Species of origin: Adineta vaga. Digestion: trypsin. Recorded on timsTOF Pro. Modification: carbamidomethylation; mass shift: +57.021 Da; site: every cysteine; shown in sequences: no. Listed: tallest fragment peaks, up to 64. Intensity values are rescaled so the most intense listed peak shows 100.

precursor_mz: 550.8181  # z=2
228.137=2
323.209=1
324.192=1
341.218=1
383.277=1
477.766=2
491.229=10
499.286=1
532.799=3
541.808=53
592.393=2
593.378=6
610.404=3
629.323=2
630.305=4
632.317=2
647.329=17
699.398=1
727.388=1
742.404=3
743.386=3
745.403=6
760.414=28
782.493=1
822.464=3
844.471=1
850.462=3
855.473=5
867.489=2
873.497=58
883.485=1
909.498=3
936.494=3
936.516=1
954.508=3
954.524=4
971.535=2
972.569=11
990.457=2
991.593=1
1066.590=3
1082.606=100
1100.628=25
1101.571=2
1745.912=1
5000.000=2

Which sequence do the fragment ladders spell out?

Precursor: m/z 550.8181; charge: 2+; neutral mass: 1099.622 Da.

Here is the y series, read from the C-terminus and starting from water plus a proton (19.018):
y ion 491.229: +472.211 = unidentified residues
y ion 647.329: +156.100 = R
y ion 760.414: +113.085 = L/I
y ion 873.497: +113.083 = L/I
y ion 972.569: +99.072 = V
Last y -> MH+ (whole peptide): 128.06 = Q

From the N-terminus, the b series, with one proton (1.007) as its origin:
b2 228.137: +227.130 = a mass that would fit A + R, or L/I + N, or Q + V
b3 341.218: +113.081 = L/I
b5 610.404: +269.186 = a mass that would fit L/I + R
b7 867.489: +257.085 = a mass that would fit C(+57.02) + P, or E + Q
b8 954.524: +87.035 = S
Going from the last b ion to the whole peptide (MH+ minus water): 128.09 = K

Together the steps give QVLLR[257.085]SK, with each open stretch written as its mass. I and L are not distinguished.

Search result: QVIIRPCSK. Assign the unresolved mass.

Gap 257.085 -> PC[Carbamidomethyl] (257.083)
The whole peptide comes to 1099.617 Da, against 1099.622 measured.

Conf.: high, 99%
Peaks accounted for: b2 228.137 | b3-H2O 323.209 | b3-NH3 324.192 | b3 341.218 | internal-IIR 383.277 | b8 2+ 477.766 | y4 491.229 | prec-H2O 2+ 541.808 | b5-H2O 592.393 | b5-NH3 593.378 | b5 610.404 | y5-H2O 629.323 | y5-NH3 630.305 | y5 647.329 | y6-H2O 742.404 | y6-NH3 743.386 | y6 760.414 | b7-NH3 850.462 | b7 867.489 | y7 873.497 | b8-H2O 936.516 | b8 954.524 | y8 972.569 | prec 1100.628